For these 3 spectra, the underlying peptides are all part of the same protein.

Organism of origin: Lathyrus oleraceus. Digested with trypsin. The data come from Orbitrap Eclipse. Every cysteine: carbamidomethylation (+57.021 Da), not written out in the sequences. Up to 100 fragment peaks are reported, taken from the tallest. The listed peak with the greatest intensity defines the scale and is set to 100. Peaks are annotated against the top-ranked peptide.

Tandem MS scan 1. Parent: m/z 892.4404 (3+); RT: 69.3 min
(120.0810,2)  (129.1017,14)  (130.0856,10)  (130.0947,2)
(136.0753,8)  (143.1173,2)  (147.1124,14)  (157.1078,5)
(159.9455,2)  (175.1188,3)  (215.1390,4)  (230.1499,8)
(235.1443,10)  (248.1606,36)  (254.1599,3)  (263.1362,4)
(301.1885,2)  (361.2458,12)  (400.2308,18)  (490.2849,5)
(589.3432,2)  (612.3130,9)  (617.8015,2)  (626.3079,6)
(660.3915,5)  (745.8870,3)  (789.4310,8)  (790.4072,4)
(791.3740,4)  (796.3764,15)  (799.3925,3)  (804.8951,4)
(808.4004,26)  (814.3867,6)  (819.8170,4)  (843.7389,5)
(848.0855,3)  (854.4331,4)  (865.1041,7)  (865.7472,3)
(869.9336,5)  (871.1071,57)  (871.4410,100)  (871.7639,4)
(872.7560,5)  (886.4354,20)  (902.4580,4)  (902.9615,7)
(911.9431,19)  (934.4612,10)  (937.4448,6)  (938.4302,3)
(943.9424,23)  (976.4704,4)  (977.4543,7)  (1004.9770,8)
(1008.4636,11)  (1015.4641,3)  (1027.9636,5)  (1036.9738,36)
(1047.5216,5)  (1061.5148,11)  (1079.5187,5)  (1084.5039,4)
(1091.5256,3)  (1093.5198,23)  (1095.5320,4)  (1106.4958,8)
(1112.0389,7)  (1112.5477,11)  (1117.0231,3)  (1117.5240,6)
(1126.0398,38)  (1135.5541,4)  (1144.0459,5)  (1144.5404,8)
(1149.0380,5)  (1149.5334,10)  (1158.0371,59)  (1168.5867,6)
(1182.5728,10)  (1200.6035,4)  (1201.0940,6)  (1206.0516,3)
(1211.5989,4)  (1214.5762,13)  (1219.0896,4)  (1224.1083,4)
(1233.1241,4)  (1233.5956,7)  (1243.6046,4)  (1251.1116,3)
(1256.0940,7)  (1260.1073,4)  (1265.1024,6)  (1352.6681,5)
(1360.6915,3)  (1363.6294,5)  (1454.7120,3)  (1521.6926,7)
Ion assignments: y1-18 (129.1017), y1-17 (130.0856), Y immonium (136.0753), y1 (147.1124), b3-18^2 (175.1188), int(IT) (215.1390), y2-18 (230.1499), y2 (248.1606), b2 (254.1599), y3 (361.2458), y4 (490.2849), b10-17^2 (617.8015), b10^2 (626.3079), y6 (660.3915), y7 (789.4310), b6-17 (791.3740), b13-17^2 (796.3764), b13^2 (804.8951), b6 (808.4004), y15^2 (869.9336), parent-64^3 (871.1071), parent-64^3 13C (871.4410), b14^2 (886.4354), y16-64^2 (902.4580), y16-64^2 13C (902.9615), y16^2 (934.4612), b7 (937.4448), b15^2 (943.9424), b8-18 (976.4704), b8-17 (977.4543), b16^2 (1008.4636), b17-18^2 (1027.9636), b17^2 (1036.9738), b18-18^2 (1084.5039), b18^2 (1093.5198), b19-18^2 (1149.0380), b19-17^2 (1149.5334), b19^2 (1158.0371), b20-17^2 (1206.0516), y20^2 (1211.5989), b20^2 (1214.5762), b10-18 (1233.5956), y21-18^2 (1251.1116), b21-18^2 (1256.0940), y21^2 (1260.1073), b21^2 (1265.1024)
Candidates, best first:
1) RPIYYDEGTRPM[Oxidation]LYDEGLEITK (almost certain, 99%)

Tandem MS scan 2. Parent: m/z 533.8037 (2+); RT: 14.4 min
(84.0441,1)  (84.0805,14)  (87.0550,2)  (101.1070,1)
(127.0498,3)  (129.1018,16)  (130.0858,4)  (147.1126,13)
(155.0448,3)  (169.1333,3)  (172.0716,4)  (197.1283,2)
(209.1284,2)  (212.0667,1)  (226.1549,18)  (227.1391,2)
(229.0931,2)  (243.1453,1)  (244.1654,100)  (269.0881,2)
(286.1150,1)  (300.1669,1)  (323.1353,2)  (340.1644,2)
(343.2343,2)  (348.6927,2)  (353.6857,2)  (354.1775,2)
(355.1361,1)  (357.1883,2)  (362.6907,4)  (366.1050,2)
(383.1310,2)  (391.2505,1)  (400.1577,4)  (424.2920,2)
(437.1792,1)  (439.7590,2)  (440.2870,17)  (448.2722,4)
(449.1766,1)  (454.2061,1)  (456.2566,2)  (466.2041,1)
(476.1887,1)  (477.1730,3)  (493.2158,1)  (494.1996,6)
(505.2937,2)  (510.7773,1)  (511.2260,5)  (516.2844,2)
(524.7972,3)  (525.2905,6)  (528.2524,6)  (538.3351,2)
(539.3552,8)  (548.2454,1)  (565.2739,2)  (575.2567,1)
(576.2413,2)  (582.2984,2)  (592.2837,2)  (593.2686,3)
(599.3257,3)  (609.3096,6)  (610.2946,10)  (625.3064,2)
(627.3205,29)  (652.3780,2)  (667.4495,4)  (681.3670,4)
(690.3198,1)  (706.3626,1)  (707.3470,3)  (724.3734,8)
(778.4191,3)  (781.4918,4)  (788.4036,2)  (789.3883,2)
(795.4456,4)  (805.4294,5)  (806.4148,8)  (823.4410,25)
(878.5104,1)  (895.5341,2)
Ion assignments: K-17 immonium (84.0805), N immonium (87.0550), K immonium (101.1070), y1-18 (129.1018), y1-17 (130.0858), y1 (147.1126), b2-17 (155.0448), int(VP-28) (169.1333), b2 (172.0716), int(VP) (197.1283), y2-18 (226.1549), y2-17 (227.1391), int(NN) (229.0931), int(NK) (243.1453), y2 (244.1654), b3-17 (269.0881), b3 (286.1150), y3 (343.2343), b7-18^2 (353.6857), b7-17^2 (354.1775), int(NNK) (357.1883), b7^2 (362.6907), b4-17 (383.1310), y7^2 (391.2505), b4 (400.1577), int(KVPV) (424.2920), y8-17^2 (439.7590), y4 (440.2870), y8^2 (448.2722), int(NNKV) (456.2566), y9^2 (505.2937), b5-17 (511.2260), parent-18^2 (524.7972), parent-17^2 (525.2905), b5 (528.2524), y5 (539.3552), a6 (599.3257), b6-18 (609.3096), b6-17 (610.2946), b6 (627.3205), y6 (667.4495), b7-18 (706.3626), b7-17 (707.3470), b7 (724.3734), y7 (781.4918), a8 (795.4456), b8-18 (805.4294), b8-17 (806.4148), b8 (823.4410), y8-17 (878.5104), y8 (895.5341)
Candidates, best first:
1) GNNNKVPVPK (almost certain, 99%)

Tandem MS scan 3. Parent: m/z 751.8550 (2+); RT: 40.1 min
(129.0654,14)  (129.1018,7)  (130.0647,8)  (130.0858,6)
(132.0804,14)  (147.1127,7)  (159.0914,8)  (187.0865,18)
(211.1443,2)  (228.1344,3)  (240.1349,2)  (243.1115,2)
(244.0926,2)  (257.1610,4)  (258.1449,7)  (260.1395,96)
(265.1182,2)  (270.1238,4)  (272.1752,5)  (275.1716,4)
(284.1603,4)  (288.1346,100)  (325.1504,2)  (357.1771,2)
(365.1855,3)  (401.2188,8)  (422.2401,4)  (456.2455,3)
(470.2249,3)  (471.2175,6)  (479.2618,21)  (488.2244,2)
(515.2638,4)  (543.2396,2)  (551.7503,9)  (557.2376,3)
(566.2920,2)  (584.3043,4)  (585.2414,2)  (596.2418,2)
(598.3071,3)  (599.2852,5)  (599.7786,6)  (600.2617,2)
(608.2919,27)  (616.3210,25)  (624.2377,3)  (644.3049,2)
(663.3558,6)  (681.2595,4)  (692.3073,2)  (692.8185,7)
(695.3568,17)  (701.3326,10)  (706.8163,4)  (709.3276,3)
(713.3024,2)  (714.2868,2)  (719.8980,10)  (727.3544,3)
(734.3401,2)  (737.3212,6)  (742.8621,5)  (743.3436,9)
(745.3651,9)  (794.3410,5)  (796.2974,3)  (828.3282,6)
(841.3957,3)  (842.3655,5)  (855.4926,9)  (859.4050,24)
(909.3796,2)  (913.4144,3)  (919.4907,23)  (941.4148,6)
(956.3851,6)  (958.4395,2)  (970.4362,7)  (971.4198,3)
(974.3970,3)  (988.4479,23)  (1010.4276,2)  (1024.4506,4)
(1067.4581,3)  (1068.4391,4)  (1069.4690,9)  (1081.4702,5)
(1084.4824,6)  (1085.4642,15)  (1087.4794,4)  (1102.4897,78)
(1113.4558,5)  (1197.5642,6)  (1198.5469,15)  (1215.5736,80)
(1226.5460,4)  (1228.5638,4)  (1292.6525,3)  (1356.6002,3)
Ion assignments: y1-18 (129.1018), y1-17 (130.0858), y1 (147.1127), W immonium (159.0914), int(LN) (228.1344), int(NE) (244.0926), y2-18 (257.1610), y2-17 (258.1449), a2 (260.1395), b2-18 (270.1238), y2 (275.1716), b2 (288.1346), int(LNE) (357.1771), b3 (401.2188), y3 (422.2401), int(LNEN) (471.2175), y4 (479.2618), b4 (515.2638), y9-17^2 (543.2396), y9^2 (551.7503), y10-17^2 (599.7786), y10^2 (608.2919), y5 (616.3210), b5 (644.3049), y11-17^2 (692.8185), y11^2 (701.3326), y6-18 (727.3544), parent-17^2 (743.3436), y6 (745.3651), y7-18 (841.3957), y7 (859.4050), y8-18 (970.4362), y8-17 (971.4198), y8 (988.4479), b8 (1024.4506), b9 (1081.4702), y9-18 (1084.4824), y9-17 (1085.4642), y9 (1102.4897), y10-18 (1197.5642), y10-17 (1198.5469), y10 (1215.5736), b11 (1356.6002)
Candidates, best first:
1) TWLNENEHGFQK (almost certain, 99%)
Probably mixed in: IPSGTQPGSTLVM[Oxidation]AK (2+), giving b2 (211.1443), y3 (365.1855), b5 (456.2455), b6 (584.3043), y9 (919.4907), y13 (1292.6525)

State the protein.
Uncharacterized protein (KIW84_024496, A0A9D5B7S8, Pisum sativum).

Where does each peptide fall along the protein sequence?
TWLNENEHGFQK (96-107), RPIYYDEGTRPMLYDEGLEITK (110-131), GNNNKVPVPK (154-163).

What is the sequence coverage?
Residue count: 44 covered of 172 total (26%).